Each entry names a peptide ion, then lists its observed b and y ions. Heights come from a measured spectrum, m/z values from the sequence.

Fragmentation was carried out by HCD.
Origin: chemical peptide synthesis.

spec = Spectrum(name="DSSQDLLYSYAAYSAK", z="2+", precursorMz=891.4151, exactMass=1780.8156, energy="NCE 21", m_z=[147.113,203.066,218.150,305.182,418.157,468.245,533.184,539.282,610.320,646.268,746.870,759.352,773.383,790.386,860.415,922.415,1009.447,1023.478,1136.562,1172.511,1243.548,1249.646,1314.585,1364.673,1477.648,1492.732], abundance=[3,4,4,16,8,12,15,13,11,28,6,33,14,5,54,16,6,100,50,2,3,17,3,21,4,2], annotation=["y1","b2","y2","y3","b4","y4","b5","y5","y6","b6","y13 2+","b7","y7","y14 2+","y8","b8","b9","y9","y10","b10","b11","y11","b12","y12","b13","y13"])

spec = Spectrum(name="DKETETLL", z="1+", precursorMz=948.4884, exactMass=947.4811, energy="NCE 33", m_z=[132.102,244.129,245.186,346.234,373.172,474.219,475.276,576.324,603.262,704.310,705.367,817.394,833.461], abundance=[1,62,12,8,100,75,2,3,71,53,2,58,8], annotation=["y1","b2","y2","y3","b3","b4","y4","y5","b5","b6","y6","b7","y7"])

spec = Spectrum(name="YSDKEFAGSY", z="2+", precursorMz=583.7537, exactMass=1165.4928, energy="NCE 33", m_z=[182.081,251.103,269.113,326.135,366.130,397.172,493.217,494.225,502.222,544.240,623.267,673.283,770.336,801.378,841.373,898.394,916.405,985.426,1003.437], abundance=[100,22,40,4,4,3,2,4,1,3,11,1,9,3,9,13,9,12,12], annotation=["y1","b2","y2","y3","b3","y4","b9 2+","b4","y9 2+","y5","b5","y6","b6","y7","b7","b8","y8","b9","y9"])

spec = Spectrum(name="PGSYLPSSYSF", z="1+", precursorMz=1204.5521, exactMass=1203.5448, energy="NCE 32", m_z=[155.081,166.086,242.114,253.118,405.177,416.182,503.214,518.261,590.246,615.314,687.298,702.346,789.378,800.383,952.441,1039.473], abundance=[13,2,59,22,92,7,3,41,3,8,100,4,5,11,3,2], annotation=["b2","y1","b3","y2","b4","y3","y4","b5","y5","b6","y6","b7","b8","y7","b9","b10"])

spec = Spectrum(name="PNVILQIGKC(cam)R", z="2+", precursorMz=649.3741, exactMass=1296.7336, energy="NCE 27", m_z=[175.119,212.103,311.171,335.150,424.255,463.245,494.292,520.266,537.340,543.826,600.848,633.350,665.398,761.409,778.482,874.493,987.577,1086.645,1123.629,1200.688], abundance=[12,65,100,12,45,7,8,44,19,23,29,34,19,61,13,96,66,25,2,6], annotation=["y1","b2","b3","y2","b4","y3","y8 2+","y4","b5","y9 2+","y10 2+","y5","b6","y6","b7","y7","y8","y9","b10","y10"])

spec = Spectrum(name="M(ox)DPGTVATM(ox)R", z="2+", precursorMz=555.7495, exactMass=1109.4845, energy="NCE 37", m_z=[175.119,263.070,360.122,423.202,424.718,494.239,593.308,694.355,751.377,848.429,963.456], abundance=[18,88,9,21,55,85,48,33,79,100,6], annotation=["y1","b2","b3","y3","y8 2+","y4","y5","y6","y7","y8","y9"])